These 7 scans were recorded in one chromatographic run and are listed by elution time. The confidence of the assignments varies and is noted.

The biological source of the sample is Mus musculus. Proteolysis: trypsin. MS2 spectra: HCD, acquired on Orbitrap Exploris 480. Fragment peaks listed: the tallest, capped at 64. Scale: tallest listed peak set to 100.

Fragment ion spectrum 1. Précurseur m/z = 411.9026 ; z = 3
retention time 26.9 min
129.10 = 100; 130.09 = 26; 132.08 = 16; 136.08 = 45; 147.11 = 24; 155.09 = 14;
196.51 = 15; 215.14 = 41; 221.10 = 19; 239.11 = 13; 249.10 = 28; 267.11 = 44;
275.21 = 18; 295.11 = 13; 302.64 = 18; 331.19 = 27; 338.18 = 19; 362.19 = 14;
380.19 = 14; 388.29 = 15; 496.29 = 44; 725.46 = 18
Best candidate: LEHEISHLKK
ID confidence: 95%
Alternative assignments: -
Cleavages seen: 6 of 9; Organism: Mus musculus; Neutral mass: 1232.686 Da
Peaks accounted for:
129.10 = 100 = y_1-H2O; 130.09 = 26 = y_1-NH3; 132.08 = 16 = ?; 136.08 = 45 = ?; 147.11 = 24 = y_1; 155.09 = 14 = ?;
196.51 = 15 = ?; 215.14 = 41 = a_2; 221.10 = 19 = ?; 239.11 = 13 = ?; 249.10 = 28 = ?; 267.11 = 44 = ?;
275.21 = 18 = y_2; 295.11 = 13 = ?; 302.64 = 18 = ?; 331.19 = 27 = y_8(3+); 338.18 = 19 = int(ISH); 362.19 = 14 = b_3-H2O;
380.19 = 14 = b_3; 388.29 = 15 = y_3; 496.29 = 44 = y_8(2+); 725.46 = 18 = y_6

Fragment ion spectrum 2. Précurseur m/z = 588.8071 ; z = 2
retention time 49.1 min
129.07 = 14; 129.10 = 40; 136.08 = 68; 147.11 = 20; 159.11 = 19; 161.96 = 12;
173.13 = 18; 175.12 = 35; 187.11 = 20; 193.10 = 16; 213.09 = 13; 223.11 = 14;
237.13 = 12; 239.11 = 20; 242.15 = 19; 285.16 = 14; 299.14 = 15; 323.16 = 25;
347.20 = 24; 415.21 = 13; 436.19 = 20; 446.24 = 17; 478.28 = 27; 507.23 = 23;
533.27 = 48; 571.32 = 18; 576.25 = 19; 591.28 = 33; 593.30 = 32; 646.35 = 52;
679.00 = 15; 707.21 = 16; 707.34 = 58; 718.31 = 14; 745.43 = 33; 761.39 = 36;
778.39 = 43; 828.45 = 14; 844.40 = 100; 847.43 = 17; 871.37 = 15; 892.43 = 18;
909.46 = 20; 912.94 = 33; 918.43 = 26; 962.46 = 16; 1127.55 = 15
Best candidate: VGQM(+15.99)VISGVDR
ID confidence: 90%
Alternative assignments: -
Cleavages seen: 6 of 10; Organism: Mus musculus; Neutral mass: 1175.600 Da
Peaks accounted for:
129.07 = 14 = ?; 129.10 = 40 = a_2; 136.08 = 68 = ?; 147.11 = 20 = ?; 159.11 = 19 = ?; 161.96 = 12 = ?;
173.13 = 18 = ?; 175.12 = 35 = y_1; 187.11 = 20 = ?; 193.10 = 16 = ?; 213.09 = 13 = ?; 223.11 = 14 = ?;
237.13 = 12 = ?; 239.11 = 20 = ?; 242.15 = 19 = ?; 285.16 = 14 = b_3; 299.14 = 15 = ?; 323.16 = 25 = ?;
347.20 = 24 = ?; 415.21 = 13 = ?; 436.19 = 20 = ?; 446.24 = 17 = y_4; 478.28 = 27 = ?; 507.23 = 23 = ?;
533.27 = 48 = y_5; 571.32 = 18 = ?; 576.25 = 19 = ?; 591.28 = 33 = ?; 593.30 = 32 = ?; 646.35 = 52 = y_6;
679.00 = 15 = ?; 707.21 = 16 = ?; 707.34 = 58 = ?; 718.31 = 14 = ?; 745.43 = 33 = y_7; 761.39 = 36 = ?;
778.39 = 43 = ?; 828.45 = 14 = y_8-CH4SO; 844.40 = 100 = ?; 847.43 = 17 = ?; 871.37 = 15 = ?; 892.43 = 18 = ?;
909.46 = 20 = ?; 912.94 = 33 = ?; 918.43 = 26 = ?; 962.46 = 16 = ?; 1127.55 = 15 = ?
Probable co-eluting peptide: VSLQVHPDRVEEDQKEDATR, 4+, precursor 588.55. Ions: b_2 187.11, y_3 347.20, y_5 591.28, y_7 847.43, y_8 962.46

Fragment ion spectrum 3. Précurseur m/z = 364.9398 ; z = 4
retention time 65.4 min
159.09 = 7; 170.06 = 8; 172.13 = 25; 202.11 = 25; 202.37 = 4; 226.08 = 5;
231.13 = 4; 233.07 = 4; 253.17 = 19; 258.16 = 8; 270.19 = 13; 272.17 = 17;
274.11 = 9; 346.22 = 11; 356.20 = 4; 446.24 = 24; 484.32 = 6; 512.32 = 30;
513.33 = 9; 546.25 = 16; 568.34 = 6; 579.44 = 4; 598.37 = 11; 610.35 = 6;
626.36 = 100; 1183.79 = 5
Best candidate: no confident match
Neutral mass: 1455.730 Da

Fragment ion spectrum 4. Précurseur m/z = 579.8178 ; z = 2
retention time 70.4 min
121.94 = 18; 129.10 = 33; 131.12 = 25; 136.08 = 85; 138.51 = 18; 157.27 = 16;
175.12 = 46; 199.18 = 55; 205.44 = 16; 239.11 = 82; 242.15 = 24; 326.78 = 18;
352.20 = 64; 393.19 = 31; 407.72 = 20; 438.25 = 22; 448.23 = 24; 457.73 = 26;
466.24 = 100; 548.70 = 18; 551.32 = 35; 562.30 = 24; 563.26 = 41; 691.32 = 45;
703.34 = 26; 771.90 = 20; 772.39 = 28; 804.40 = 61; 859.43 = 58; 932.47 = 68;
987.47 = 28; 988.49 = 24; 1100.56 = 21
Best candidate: LLQLQEQMR
ID confidence: 95%
Alternative assignments: -
Cleavages seen: 5 of 8; Organism: Mus musculus; Neutral mass: 1157.621 Da
Peaks accounted for:
121.94 = 18 = ?; 129.10 = 33 = ?; 131.12 = 25 = ?; 136.08 = 85 = ?; 138.51 = 18 = ?; 157.27 = 16 = ?;
175.12 = 46 = y_1; 199.18 = 55 = a_2; 205.44 = 16 = ?; 239.11 = 82 = ?; 242.15 = 24 = ?; 326.78 = 18 = ?;
352.20 = 64 = ?; 393.19 = 31 = ?; 407.72 = 20 = ?; 438.25 = 22 = ?; 448.23 = 24 = ?; 457.73 = 26 = y_7-H2O(2+);
466.24 = 100 = ?; 548.70 = 18 = ?; 551.32 = 35 = ?; 562.30 = 24 = ?; 563.26 = 41 = y_4; 691.32 = 45 = y_5;
703.34 = 26 = ?; 771.90 = 20 = ?; 772.39 = 28 = ?; 804.40 = 61 = y_6; 859.43 = 58 = ?; 932.47 = 68 = y_7;
987.47 = 28 = ?; 988.49 = 24 = ?; 1100.56 = 21 = ?

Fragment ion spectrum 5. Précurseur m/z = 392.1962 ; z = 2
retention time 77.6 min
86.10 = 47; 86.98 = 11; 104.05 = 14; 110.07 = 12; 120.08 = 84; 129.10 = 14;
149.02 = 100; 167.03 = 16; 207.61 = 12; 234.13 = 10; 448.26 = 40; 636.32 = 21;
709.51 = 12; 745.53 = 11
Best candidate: FGMPGFK
ID confidence: 75%
Alternative assignments: -
Neutral mass: 782.378 Da
Peaks accounted for:
86.10 = 47 = ?; 86.98 = 11 = ?; 104.05 = 14 = immonium M; 110.07 = 12 = ?; 120.08 = 84 = immonium F; 129.10 = 14 = y_1-H2O;
149.02 = 100 = ?; 167.03 = 16 = ?; 207.61 = 12 = ?; 234.13 = 10 = ?; 448.26 = 40 = y_4; 636.32 = 21 = y_6;
709.51 = 12 = ?; 745.53 = 11 = ?

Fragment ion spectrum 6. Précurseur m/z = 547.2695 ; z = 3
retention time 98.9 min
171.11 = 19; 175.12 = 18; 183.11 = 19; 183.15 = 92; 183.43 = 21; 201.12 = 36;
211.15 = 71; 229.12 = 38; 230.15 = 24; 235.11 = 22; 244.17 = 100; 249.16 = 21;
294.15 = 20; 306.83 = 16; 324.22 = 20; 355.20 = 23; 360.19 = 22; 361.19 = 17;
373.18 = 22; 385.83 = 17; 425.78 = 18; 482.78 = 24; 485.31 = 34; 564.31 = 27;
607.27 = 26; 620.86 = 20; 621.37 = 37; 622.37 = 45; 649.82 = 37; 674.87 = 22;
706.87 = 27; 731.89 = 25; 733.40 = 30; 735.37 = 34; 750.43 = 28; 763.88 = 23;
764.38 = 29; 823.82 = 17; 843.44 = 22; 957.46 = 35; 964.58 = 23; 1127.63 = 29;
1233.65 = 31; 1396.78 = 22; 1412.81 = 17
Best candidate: unassigned
Neutral mass: 1638.787 Da

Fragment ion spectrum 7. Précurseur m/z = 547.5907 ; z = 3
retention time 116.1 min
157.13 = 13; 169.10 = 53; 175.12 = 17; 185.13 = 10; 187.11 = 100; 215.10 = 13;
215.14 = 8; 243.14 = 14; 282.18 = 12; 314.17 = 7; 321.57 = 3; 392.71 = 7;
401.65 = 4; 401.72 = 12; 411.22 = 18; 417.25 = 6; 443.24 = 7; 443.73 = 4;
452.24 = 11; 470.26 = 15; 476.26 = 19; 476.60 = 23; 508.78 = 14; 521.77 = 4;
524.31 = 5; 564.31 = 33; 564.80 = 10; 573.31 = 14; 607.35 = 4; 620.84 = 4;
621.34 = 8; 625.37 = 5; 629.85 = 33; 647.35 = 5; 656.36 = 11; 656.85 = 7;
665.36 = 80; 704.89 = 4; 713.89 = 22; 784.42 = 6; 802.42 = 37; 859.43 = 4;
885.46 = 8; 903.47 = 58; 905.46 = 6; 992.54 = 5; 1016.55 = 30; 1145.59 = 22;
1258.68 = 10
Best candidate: not identified
Neutral mass: 1639.750 Da